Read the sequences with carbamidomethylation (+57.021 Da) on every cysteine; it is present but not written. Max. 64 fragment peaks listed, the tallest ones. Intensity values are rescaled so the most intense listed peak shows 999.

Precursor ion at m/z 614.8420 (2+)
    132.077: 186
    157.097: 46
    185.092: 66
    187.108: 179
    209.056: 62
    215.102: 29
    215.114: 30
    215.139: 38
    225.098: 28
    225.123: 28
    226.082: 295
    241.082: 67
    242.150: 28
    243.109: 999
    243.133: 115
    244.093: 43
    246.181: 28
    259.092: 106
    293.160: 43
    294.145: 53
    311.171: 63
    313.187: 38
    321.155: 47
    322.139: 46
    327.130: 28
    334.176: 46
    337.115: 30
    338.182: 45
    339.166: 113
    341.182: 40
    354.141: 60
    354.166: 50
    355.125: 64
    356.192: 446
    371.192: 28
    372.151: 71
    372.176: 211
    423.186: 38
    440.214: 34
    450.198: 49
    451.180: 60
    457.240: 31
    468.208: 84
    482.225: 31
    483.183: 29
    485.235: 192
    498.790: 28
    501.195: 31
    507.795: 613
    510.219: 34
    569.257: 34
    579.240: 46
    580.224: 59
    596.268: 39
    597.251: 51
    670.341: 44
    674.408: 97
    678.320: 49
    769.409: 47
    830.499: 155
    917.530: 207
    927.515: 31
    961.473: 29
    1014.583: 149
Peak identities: a2 at 187.108 | b2 at 215.102 | y2 at 246.181 | b3-18 at 294.145 | VPSG internal at 341.182 | y10-18^2+ at 498.790 | y10^2+ at 507.795 | y6 at 674.408 | y8 at 830.499 | y9 at 917.530 | y10 at 1014.583
Best hit: DVPSGVTEVVVK
Reliability: likely, 75%

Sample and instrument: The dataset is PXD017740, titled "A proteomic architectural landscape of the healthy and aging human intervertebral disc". organism=Homo sapiens. Conditions of this sample: material: intervertebral disc; extract: 4M guanidine hydrochloride extract, tryptic peptides; fraction: high pH reversed-phase fraction 2. The digestion used trypsin. Instrument: Orbitrap Fusion Lumos; fragmentation: HCD.